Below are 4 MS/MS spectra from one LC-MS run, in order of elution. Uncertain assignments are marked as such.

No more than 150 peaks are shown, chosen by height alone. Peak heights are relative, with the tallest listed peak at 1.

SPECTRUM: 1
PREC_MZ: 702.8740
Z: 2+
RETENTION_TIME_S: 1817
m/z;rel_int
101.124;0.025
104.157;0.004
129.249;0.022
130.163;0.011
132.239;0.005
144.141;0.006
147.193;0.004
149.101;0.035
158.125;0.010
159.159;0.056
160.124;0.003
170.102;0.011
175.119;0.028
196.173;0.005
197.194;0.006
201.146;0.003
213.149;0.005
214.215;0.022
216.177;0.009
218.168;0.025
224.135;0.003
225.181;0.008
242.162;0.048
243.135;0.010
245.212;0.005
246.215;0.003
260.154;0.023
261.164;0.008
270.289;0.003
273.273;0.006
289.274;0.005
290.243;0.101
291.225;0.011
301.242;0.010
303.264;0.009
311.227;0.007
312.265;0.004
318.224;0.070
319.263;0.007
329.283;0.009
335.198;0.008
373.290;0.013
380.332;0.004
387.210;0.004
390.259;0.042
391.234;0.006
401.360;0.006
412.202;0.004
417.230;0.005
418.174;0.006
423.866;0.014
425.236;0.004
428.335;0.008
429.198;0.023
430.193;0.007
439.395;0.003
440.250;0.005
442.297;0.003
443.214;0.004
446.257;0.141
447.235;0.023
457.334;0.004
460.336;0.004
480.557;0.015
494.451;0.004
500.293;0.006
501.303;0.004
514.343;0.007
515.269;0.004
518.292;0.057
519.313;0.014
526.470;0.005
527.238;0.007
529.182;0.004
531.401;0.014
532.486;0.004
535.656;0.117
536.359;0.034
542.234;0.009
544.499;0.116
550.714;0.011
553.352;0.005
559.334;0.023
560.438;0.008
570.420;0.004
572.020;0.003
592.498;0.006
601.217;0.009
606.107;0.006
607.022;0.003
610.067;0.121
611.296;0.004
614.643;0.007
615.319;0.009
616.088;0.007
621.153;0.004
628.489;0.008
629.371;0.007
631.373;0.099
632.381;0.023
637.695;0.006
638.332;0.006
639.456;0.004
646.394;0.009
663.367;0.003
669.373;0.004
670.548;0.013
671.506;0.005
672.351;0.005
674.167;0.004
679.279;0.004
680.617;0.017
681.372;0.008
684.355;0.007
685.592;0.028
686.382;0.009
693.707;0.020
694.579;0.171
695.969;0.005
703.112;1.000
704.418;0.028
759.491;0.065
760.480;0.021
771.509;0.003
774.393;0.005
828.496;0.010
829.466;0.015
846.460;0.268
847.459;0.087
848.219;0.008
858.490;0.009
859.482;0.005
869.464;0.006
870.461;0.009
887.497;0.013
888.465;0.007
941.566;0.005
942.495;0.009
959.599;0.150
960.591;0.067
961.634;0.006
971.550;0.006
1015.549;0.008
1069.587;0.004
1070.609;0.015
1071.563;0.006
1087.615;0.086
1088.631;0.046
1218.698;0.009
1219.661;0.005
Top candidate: WMQISKLQSQR (highly likely)
Peak annotations:
m/z 1087.615: y(9)
m/z 175.119: y(1)
m/z 1070.609: y(9)-NH3
m/z 829.466: y(7)-NH3
m/z 887.497: b(7)
m/z 870.461: b(7)-NH3
m/z 542.234: b(4)-NH3
m/z 1015.549: b(8)
m/z 869.464: b(7)-H2O
m/z 774.393: b(6)
m/z 859.482: a(7)
m/z 941.566: y(8)-H2O

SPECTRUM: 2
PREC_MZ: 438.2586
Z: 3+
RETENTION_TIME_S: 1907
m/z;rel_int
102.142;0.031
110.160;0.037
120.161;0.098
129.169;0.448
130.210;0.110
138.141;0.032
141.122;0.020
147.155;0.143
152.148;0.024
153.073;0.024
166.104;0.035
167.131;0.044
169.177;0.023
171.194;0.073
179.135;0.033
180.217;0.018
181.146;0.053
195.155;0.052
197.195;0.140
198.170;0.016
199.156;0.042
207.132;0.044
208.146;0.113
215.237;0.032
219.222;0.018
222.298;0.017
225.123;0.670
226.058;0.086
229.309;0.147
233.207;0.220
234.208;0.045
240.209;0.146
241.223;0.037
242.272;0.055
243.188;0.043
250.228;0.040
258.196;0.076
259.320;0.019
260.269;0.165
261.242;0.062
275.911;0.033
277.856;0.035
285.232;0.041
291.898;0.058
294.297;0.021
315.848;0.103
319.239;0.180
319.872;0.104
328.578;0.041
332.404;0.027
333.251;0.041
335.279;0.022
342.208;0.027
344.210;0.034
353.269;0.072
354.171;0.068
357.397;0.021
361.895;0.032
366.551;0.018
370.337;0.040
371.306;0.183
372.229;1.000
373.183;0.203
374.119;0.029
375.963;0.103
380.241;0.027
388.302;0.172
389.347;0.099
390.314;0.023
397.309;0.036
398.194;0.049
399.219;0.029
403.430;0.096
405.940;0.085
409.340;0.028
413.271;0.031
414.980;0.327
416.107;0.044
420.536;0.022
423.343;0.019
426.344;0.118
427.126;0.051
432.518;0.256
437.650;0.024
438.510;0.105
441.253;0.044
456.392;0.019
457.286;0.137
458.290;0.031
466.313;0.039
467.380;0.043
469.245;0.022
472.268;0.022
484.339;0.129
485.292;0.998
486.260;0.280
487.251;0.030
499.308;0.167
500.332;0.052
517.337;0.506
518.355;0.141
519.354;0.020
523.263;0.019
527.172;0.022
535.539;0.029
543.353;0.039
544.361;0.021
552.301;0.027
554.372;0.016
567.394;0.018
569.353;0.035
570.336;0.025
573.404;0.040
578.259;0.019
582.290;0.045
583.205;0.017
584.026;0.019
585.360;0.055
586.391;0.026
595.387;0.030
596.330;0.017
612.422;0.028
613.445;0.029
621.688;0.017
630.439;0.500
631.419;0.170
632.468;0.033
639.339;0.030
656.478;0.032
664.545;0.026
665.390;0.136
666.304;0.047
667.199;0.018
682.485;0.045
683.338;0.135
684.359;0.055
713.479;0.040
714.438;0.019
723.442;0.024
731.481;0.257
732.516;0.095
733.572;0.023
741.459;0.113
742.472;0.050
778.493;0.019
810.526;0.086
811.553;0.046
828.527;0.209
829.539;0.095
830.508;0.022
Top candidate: SHFIPTLEKLK (more likely than not)
Peak annotations:
m/z 517.337: y(4)
m/z 828.527: y(7)
m/z 683.338: b(6)
m/z 714.438: y(6)-NH3

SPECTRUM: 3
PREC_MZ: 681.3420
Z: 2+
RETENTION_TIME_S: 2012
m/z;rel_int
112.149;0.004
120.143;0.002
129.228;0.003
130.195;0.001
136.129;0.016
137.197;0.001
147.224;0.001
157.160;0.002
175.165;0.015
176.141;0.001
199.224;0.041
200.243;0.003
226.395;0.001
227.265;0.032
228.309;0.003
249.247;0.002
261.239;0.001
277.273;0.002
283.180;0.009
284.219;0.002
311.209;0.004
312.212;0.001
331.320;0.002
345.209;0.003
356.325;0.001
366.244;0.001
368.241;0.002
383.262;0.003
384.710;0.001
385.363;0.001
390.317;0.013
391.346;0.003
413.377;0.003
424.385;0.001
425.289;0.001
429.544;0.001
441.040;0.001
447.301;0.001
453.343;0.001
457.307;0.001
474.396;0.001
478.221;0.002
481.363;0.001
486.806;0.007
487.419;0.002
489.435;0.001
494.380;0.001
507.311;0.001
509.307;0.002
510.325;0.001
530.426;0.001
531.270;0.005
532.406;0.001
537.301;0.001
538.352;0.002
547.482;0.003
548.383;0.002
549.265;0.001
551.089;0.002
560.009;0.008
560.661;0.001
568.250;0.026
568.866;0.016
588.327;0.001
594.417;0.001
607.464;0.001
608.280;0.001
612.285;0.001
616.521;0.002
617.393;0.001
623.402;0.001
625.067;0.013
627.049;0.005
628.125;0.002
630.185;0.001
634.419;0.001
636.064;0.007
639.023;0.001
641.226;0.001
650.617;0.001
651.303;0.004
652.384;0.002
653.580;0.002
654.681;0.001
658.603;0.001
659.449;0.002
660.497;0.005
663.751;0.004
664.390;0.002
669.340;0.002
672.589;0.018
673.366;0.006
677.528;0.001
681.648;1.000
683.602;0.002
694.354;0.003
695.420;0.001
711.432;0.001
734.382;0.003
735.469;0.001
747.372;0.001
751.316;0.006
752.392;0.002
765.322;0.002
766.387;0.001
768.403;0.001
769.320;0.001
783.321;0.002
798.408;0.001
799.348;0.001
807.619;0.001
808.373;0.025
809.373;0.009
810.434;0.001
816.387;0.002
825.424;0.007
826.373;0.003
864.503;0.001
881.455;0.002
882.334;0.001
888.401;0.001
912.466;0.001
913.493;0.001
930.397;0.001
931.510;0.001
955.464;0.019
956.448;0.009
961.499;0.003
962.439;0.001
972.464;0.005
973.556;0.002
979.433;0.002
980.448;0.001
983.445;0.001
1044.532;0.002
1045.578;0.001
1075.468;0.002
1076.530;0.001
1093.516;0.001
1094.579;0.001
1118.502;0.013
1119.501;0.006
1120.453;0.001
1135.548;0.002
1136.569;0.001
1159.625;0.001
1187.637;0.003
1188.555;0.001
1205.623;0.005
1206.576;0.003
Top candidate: LIYFGGYGC(cam)RR (about even)
Peak annotations:
m/z 568.250: y(9) 2+
m/z 1118.502: y(9)-NH3
m/z 1119.501: y(9)-NH3 13C
m/z 751.316: y(6)-NH3
m/z 972.464: y(8)
m/z 478.221: y(8)-NH3 2+
m/z 537.301: b(4)

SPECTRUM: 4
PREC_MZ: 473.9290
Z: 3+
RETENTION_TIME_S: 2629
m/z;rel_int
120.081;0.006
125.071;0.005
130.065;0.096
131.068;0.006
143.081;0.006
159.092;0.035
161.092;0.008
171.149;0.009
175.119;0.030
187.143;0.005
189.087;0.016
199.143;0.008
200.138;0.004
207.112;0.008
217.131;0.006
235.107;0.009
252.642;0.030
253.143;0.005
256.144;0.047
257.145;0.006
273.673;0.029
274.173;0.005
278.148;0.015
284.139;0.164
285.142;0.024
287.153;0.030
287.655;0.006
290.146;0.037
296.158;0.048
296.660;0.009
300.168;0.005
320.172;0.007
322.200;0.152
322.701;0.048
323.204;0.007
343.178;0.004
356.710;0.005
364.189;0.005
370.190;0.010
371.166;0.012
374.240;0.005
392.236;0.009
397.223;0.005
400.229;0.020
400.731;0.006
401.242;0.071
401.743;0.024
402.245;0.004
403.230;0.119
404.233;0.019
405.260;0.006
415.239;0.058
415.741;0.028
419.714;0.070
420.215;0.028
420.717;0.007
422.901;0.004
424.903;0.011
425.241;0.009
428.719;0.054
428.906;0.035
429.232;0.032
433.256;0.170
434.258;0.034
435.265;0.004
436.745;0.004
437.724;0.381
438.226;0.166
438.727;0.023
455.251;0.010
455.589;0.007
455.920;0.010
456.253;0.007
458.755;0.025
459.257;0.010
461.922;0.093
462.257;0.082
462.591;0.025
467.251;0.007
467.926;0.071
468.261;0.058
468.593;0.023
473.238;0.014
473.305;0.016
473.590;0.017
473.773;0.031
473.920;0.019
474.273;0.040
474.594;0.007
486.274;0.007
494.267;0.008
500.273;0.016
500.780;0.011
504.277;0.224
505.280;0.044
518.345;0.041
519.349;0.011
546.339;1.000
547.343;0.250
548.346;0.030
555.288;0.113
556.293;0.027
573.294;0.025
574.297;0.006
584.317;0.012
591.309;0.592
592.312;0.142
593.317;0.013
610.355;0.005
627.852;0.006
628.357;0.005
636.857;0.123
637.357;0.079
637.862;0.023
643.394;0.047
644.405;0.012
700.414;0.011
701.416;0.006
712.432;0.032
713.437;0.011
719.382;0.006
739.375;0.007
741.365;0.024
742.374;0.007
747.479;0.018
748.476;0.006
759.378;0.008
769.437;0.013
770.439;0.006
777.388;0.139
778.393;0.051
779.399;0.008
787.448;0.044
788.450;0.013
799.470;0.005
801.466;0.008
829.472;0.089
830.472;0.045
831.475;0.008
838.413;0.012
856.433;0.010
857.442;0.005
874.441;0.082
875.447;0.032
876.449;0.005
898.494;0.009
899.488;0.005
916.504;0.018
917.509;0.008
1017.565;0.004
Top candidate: RYLLPWSTLDR (almost certain)
Peak annotations:
m/z 546.339: b(4)
m/z 591.309: y(5)
m/z 437.724: y(7) 2+
m/z 547.343: b(4) 13C
m/z 504.277: y(4)
m/z 433.256: b(3)
m/z 438.226: y(7) 2+ 13C
m/z 284.139: int PW
m/z 322.200: b(5) 2+
m/z 592.312: y(5) 13C
m/z 777.388: y(6)
m/z 403.230: y(3)
m/z 829.472: b(6)
m/z 874.441: y(7)
m/z 467.926: precursor-H2O 3+
m/z 468.261: precursor-H2O 3+ 13C
m/z 415.239: b(6) 2+
m/z 428.719: y(7)-H2O 2+
m/z 778.393: y(6) 13C
m/z 322.701: b(5) 2+ 13C
m/z 296.158: y(5) 2+
m/z 256.144: int PW-CO
m/z 643.394: b(5)
m/z 830.472: b(6) 13C
m/z 505.280: y(4) 13C
m/z 518.345: a(4)
m/z 290.146: y(2)
m/z 159.092: imm W
m/z 434.258: b(3) 13C
m/z 875.447: y(7) 13C
m/z 287.153: y(5)-H2O 2+
m/z 252.642: y(4) 2+
m/z 548.346: b(4) 13C2
m/z 175.119: y(1)
m/z 273.673: b(4) 2+
m/z 415.741: b(6) 2+ 13C
m/z 573.294: y(5)-H2O
m/z 458.755: b(7) 2+
m/z 285.142: int PW 13C
m/z 438.727: y(7) 2+ 13C2
m/z 468.593: precursor-H2O 3+ 13C2
m/z 404.233: y(3) 13C
m/z 916.504: b(7)
m/z 500.273: b(8)-H2O 2+
m/z 189.087: int ST
m/z 593.317: y(5) 13C2
m/z 519.349: a(4) 13C
m/z 856.433: y(7)-H2O
m/z 459.257: b(7) 2+ 13C
m/z 898.494: b(7)-H2O
m/z 296.660: y(5) 2+ 13C
m/z 917.509: b(7) 13C
m/z 779.399: y(6) 13C2
m/z 831.475: b(6) 13C2
m/z 494.267: y(8) 2+
m/z 161.092: int ST-CO
m/z 759.378: y(6)-H2O
m/z 323.204: b(5) 2+ 13C2
m/z 320.172: b(2)
m/z 287.655: y(5)-H2O 2+ 13C
m/z 574.297: y(5)-H2O 13C
m/z 405.260: a(3)
m/z 257.145: int PW-CO 13C
m/z 217.131: b(3) 2+
m/z 274.173: b(4) 2+ 13C
m/z 253.143: y(4) 2+ 13C
m/z 397.223: int LPW
m/z 857.442: y(7)-H2O 13C
m/z 876.449: y(7) 13C2
m/z 435.265: b(3) 13C2

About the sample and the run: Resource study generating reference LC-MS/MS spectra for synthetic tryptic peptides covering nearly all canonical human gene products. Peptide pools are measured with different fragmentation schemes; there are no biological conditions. Conditions of this sample: run type: standard. The data were collected using HCD fragmentation. These are synthetic peptides, not a digest.